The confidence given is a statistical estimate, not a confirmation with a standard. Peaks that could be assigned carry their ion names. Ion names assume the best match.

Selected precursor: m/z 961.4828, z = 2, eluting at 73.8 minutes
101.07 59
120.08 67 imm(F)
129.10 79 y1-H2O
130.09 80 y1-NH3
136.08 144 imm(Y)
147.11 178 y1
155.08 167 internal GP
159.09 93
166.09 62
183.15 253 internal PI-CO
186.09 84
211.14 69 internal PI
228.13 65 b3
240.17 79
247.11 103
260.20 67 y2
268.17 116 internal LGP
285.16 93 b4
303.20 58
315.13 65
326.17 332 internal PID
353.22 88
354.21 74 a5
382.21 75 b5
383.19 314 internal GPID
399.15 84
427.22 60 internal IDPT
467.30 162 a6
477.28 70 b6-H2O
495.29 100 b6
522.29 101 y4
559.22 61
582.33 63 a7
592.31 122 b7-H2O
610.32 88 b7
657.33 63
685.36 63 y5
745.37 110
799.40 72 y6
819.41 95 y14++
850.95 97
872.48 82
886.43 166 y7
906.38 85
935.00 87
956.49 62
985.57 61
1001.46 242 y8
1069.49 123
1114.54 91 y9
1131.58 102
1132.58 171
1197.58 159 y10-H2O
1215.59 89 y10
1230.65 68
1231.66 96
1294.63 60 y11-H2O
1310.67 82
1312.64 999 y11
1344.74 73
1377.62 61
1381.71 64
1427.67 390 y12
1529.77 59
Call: GGLGPIDPTIDSNYDFLK
ID confidence: 0.99
Calculated monoisotopic mass: 1920.9469 Da
Error: +2.2 ppm
Share of listed intensity explained: 69%
Cleavages seen: 14 of 17
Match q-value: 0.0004
Protein: Beta-hexosaminidase (LOC116287940, A0A6P8HD84)
Residues: 304-321
Cleavage: one end was not made by the enzyme

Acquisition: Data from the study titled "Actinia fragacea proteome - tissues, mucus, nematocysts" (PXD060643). In terms of species, the sample is from Actinia fragacea. Recorded for this sample: extract: SDT buffer protein extract, trypsin digest. Protease: trypsin. Measured on Q Exactive HF (HCD).